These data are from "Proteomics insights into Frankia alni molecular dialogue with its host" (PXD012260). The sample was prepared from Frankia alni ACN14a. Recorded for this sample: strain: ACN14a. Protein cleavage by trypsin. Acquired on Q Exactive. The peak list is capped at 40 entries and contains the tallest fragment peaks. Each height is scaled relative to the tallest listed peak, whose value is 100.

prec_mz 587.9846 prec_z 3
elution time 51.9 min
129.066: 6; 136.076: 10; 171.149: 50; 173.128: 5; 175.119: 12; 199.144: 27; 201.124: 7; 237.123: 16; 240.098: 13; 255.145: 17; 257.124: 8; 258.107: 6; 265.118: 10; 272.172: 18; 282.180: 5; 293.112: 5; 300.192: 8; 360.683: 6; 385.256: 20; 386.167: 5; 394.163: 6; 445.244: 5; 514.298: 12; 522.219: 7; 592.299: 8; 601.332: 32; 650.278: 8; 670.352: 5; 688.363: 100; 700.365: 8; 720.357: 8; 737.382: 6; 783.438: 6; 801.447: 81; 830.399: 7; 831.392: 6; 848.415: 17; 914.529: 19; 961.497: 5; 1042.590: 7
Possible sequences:
1. VVTYEQQILSSELPR (prob. 99%)
Modified residues: none; Elemental formula: C78H128N20O26; Calculated mass: 1760.9309 Da; Error: +0.6 ppm; Organism: Frankia alni; Order not fixed by the main ion series: Y4-E5
Labelled peaks:
  136.076 imm. Y
  171.149 a2
  173.128 internal-VT-CO
  175.119 y1
  199.144 b2
  201.124 internal-VT
  237.123 internal-TY-CO
  240.098 internal-EQ-H2O
  255.145 y2-NH3
  257.124 internal-QQ
  258.107 internal-EQ
  265.118 internal-TY
  272.172 y2
  282.180 b3-H2O
  293.112 internal-YE
  300.192 b3
  385.256 y3
  386.167 internal-EQQ
  394.163 internal-TYE
  445.244 b4-H2O
  514.298 y4
  522.219 internal-TYEQ
  592.299 b5
  601.332 y5
  670.352 y6-H2O
  688.363 y6
  720.357 b6
  783.438 y7-H2O
  801.447 y7
  830.399 b7-H2O
  831.392 b7-NH3
  848.415 b7
  914.529 y8
  961.497 b8
  1042.590 y9